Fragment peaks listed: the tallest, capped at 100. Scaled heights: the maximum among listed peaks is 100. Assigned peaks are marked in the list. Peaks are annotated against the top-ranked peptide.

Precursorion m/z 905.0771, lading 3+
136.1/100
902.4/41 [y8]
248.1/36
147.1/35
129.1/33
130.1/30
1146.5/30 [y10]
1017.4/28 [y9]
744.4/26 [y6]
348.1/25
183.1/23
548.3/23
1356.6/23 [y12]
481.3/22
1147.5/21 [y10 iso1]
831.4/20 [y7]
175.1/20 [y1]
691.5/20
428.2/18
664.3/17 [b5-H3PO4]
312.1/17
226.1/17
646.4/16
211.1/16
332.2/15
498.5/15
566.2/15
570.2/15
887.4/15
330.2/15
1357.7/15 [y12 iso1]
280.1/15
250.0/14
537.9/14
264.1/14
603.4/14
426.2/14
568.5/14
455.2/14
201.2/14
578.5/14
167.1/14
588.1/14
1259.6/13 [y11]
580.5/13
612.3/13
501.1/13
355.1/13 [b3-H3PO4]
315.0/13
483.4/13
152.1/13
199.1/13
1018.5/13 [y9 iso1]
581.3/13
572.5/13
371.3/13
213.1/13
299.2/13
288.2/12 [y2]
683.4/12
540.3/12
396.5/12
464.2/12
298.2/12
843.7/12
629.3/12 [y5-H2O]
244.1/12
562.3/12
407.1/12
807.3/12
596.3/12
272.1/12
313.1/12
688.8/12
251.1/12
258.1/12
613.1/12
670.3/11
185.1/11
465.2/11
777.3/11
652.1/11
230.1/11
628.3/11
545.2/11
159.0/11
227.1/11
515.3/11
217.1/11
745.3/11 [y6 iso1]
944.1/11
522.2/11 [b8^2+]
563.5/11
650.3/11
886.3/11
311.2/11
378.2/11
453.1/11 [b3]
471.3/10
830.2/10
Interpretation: ERS[+79.9663]KT[+79.9663]PPSNLSPIEDASPTEELR - 0.45; alternatively ERSKT[+79.9663]PPSNLS[+79.9663]PIEDASPTEELR - 0.20; alternatively ERS[+79.9663]KTPPSNLS[+79.9663]PIEDASPTEELR - 0.15; alternatively ERSKT[+79.9663]PPS[+79.9663]NLSPIEDASPTEELR - 0.05
Measured neutral mass: 2712.209 Da

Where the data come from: Derived from Mus musculus. The data come from Orbitrap Fusion Lumos. Expect fragment mass errors of up to 0.5 m/z.